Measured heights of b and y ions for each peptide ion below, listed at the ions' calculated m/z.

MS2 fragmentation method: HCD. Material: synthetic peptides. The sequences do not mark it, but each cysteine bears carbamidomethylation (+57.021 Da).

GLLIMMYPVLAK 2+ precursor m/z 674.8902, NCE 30
147.113	3 y_1
171.113	24 b_2
218.150	6 y_2
284.197	91 b_3
331.234	11 y_3
397.281	14 b_4
527.355	41 y_5
690.419	33 y_6
821.459	52 y_7
919.478	2 b_8
952.499	100 y_8
1065.583	35 y_9
1178.668	6 y_10

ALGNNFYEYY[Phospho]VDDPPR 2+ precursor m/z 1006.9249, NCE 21
369.224	100 y_3
470.236	6 b_5
484.251	7 y_4
599.278	5 y_5
617.304	18 b_6
698.347	7 y_6
914.864	22 y_14²⁺
941.376	20 y_7
1104.440	29 y_8
1233.482	20 y_9
1396.546	35 y_10
1529.599	6 b_12
1543.614	7 y_11
1644.625	30 b_13

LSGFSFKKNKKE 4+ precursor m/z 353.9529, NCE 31
148.060	9 y_1
201.123	3 b_2
258.145	1 b_3
276.155	19 y_2
323.698	2 y_5²⁺
336.866	1 y_8³⁺
337.187	2 b_9³⁺
379.885	1 b_10³⁺
385.889	9 y_9³⁺
387.745	18 y_6²⁺
404.250	6 y_3
404.896	3 y_10³⁺
433.907	4 y_11³⁺
461.279	23 y_7²⁺
504.795	100 y_8²⁺
518.293	10 y_4
569.324	5 b_10²⁺
578.330	35 y_9²⁺
606.840	48 y_10²⁺
646.388	20 y_5
774.483	14 y_6
921.552	4 y_7
1008.584	4 y_8

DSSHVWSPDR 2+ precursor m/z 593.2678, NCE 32
175.119	22 y_1
203.066	2 b_2
387.199	12 y_3
427.157	42 b_4
448.722	24 y_7²⁺
474.231	29 y_4
492.238	9 y_8²⁺
526.226	29 b_5
535.754	9 y_9²⁺
660.310	100 y_5
712.305	5 b_6
759.378	53 y_6
799.337	4 b_7
896.437	7 y_7
983.469	3 y_8
1011.417	2 b_9

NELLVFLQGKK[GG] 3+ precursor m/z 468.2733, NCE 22
244.093	100 b_2
261.156	30 y_1
287.669	20 y_4²⁺
344.211	19 y_5²⁺
357.177	70 b_3
389.251	11 y_2
417.745	56 y_6²⁺
446.272	90 y_3
467.279	64 y_7²⁺
470.261	34 b_4
523.821	74 y_8²⁺
569.329	42 b_5
571.832	13 b_10²⁺
574.331	100 y_4
580.364	93 y_9²⁺
644.885	59 y_10²⁺
687.415	64 y_5
716.398	63 b_6
834.483	66 y_6
933.552	27 y_7

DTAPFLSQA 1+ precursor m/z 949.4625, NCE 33
217.082	14 b_2
218.114	50 y_2
288.119	59 b_3
305.146	49 y_3
385.172	77 b_4
418.230	32 y_4
532.240	40 b_5
565.298	8 y_5
645.324	32 b_6
662.351	100 y_6
732.356	7 b_7
733.388	10 y_7